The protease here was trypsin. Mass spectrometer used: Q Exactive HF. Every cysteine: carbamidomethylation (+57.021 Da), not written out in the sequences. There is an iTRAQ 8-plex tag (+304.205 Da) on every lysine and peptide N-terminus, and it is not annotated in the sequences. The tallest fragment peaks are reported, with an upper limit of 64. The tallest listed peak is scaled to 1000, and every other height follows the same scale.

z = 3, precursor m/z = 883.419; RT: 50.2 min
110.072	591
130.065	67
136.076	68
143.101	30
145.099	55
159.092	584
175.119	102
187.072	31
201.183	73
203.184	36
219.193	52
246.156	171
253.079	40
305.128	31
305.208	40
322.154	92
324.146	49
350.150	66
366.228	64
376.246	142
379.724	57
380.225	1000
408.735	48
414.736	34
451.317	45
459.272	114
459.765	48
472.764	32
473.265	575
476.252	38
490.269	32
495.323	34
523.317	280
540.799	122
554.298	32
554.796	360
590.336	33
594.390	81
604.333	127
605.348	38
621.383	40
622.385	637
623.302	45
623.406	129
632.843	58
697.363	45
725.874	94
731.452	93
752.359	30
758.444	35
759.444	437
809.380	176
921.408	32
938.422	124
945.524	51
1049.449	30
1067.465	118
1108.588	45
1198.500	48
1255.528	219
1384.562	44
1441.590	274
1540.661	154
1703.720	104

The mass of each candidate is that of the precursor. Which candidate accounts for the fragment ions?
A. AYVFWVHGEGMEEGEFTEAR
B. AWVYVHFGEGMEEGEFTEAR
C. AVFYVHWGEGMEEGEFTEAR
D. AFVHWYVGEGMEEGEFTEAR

D, AFVHWYVGEGMEEGEFTEAR. Compare the matched b and y ions: 17 for A, 17 for B, 18 for C and 26 for D.

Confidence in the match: very strong
Ions assigned: 175.119 y(1); 246.156 y(2); 476.252 y(4); 752.359 y(6); 809.380 y(7); 938.422 y(8); 1067.465 y(9); 1198.500 y(10); 1255.528 y(11); 1384.562 y(12); 1441.590 y(13); 1540.661 y(14); 1703.720 y(15); 376.246 b(1); 523.317 b(2); 622.385 b(3); 759.444 b(4); 380.225 b(4)++; 945.524 b(5); 473.265 b(5)++; 1108.588 b(6); 554.796 b(6)++; 604.333 b(7)++; 632.843 b(8)++; 697.363 b(9)++; 725.874 b(10)++; 1049.449 y(9)-H2O; 495.323 a(2); 594.390 a(3); 731.452 a(4); 187.072 GE internal; 322.154 WY-CO internal; 324.146 HW internal; 350.150 WY internal; 110.072 imm(H); 136.076 imm(Y); 159.092 imm(W)